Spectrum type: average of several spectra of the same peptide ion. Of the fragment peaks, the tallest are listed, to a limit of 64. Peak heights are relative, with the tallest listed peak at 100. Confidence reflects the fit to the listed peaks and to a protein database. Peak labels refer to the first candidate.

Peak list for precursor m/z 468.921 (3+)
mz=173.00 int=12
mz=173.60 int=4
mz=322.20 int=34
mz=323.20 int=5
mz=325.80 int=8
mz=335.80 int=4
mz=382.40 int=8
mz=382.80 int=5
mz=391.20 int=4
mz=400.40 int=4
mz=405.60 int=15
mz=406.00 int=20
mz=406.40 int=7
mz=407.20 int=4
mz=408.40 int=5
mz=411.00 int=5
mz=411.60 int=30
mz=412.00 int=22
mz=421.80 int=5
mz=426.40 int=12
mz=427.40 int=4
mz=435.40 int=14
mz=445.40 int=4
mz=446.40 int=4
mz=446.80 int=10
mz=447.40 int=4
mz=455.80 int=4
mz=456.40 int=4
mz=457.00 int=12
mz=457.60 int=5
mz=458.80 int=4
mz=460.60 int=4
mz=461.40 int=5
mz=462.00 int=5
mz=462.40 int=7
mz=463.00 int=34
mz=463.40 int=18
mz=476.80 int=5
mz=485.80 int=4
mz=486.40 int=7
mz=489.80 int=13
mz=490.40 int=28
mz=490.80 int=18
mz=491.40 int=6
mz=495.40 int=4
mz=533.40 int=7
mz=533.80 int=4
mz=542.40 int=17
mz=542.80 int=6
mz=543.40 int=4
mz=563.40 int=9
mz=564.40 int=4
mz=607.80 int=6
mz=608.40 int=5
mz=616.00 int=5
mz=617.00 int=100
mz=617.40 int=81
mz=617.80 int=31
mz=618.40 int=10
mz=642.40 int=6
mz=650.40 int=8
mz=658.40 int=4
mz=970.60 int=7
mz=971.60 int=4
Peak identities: {"322.20": "y2 +FR", "435.40": "y3 +L", "563.40": "y4 +Q", "650.40": "y5 +S", "325.80": "y5++", "382.40": "y6++ +L", "446.80": "y7++ +E", "490.40": "y8++ +S", "617.00": "y11++ +PGV", "173.00": "b2 +AT", "426.40": "b5 +PGV", "642.40": "b7 +SE", "421.80": "b9++ +LS", "970.60": "b10 +Q", "485.80": "b10++", "542.40": "b11++ +L", "616.00": "b12++ +F", "463.00": "parent-H2O+++", "427.40": "b5 13C", "564.40": "y4 13C", "971.60": "b10 13C"}
Possible peptides:
* ATPGVSELSQLFR - very strong
PTMs: none
Chemical formula: C62H101N17O20
Calculated mass: 1403.7409 Da
Cleavages seen: 9 of 12
Stretches of unproven order: A1-T2, P3-V5

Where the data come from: The sample was taken from Danio rerio. Fragment ions were generated by CID. Fragment masses are of low resolution, good to about 0.5 m/z.